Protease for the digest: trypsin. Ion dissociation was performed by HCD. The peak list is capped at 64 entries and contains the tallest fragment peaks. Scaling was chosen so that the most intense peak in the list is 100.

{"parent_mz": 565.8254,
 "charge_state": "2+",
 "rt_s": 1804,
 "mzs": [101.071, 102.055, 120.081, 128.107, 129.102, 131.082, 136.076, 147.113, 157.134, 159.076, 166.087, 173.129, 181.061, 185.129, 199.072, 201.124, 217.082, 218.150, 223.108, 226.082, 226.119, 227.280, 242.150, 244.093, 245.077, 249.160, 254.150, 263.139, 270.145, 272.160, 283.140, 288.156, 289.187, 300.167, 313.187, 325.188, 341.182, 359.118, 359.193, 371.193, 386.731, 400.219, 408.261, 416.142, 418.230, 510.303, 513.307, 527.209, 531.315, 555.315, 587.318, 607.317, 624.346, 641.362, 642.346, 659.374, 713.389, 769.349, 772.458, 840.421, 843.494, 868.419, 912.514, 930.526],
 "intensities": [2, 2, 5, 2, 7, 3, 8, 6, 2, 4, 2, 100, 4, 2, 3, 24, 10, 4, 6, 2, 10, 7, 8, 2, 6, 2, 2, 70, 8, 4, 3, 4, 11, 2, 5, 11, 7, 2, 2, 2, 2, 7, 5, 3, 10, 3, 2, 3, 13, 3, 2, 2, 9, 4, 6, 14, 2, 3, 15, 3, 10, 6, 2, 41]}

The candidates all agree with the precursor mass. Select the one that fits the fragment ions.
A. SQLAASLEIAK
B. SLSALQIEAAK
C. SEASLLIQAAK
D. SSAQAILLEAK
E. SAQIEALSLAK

B: SLSALQIEAAK. Matches (b and y ions) = 3 for A, 13 for B, 4 for C, 2 for D and 5 for E.

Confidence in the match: confident
Fragment annotation:
101.071	imm Q
102.055	imm E
129.102	y1-H2O
131.082	int(SA-CO)
147.113	y1
157.134	int(AL-CO)
159.076	int(SA)
173.129	a2
185.129	int(AL)
201.124	b2
218.150	y2
242.150	int(LQ)
270.145	b3-H2O
272.160	y3-NH3
288.156	b3
289.187	y3
313.187	int(ALQ)
341.182	b4-H2O
359.193	b4
371.193	int(QIE)
386.731	y7++
400.219	y4-H2O
418.230	y4
513.307	y5-H2O
531.315	y5
641.362	y6-H2O
642.346	y6-NH3
659.374	y6
772.458	y7
843.494	y8
912.514	y9-H2O
930.526	y9